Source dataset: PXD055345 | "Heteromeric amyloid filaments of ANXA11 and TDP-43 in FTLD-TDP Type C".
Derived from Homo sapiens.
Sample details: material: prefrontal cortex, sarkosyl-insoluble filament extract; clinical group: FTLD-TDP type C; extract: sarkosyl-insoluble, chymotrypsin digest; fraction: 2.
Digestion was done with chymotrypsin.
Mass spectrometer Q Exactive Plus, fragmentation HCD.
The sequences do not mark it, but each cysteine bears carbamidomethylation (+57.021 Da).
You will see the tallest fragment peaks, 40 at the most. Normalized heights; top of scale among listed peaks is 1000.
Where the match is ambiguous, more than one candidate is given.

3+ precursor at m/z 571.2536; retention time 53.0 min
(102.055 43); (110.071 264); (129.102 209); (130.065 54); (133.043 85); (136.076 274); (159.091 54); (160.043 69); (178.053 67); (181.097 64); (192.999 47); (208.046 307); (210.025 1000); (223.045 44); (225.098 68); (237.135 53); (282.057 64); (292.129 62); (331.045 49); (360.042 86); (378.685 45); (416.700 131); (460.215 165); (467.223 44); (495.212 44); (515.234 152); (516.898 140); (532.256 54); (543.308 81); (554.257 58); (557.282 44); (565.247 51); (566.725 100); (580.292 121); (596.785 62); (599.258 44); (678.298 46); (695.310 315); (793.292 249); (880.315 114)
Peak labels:
467.22 y_3 +ERY
416.70 y_6++ +HDI
460.22 y_7++ +S
599.26 y_9++ +YD
515.23 b_4
678.30 b_5 +Y
566.73 b_9++
565.25 p-H2O+++
102.06 imm. E
110.07 imm. H
136.08 imm. Y
159.09 imm. W
Best candidate: RWGDYDSHDIERY (0.99)
Mods: none
Elemental formula: C75H102N22O25
Calculated monoisotopic mass: 1710.7386 Da
Share of listed intensity explained: 27%
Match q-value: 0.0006
Source protein: Pre-mRNA-processing-splicing factor 8 (PRPF8, Q6P2Q9)
Protein positions: 1667-1679
Measured neutral mass: 1710.739 Da
Stretches of unproven order: R1-D4, H8-D9, E11-Y13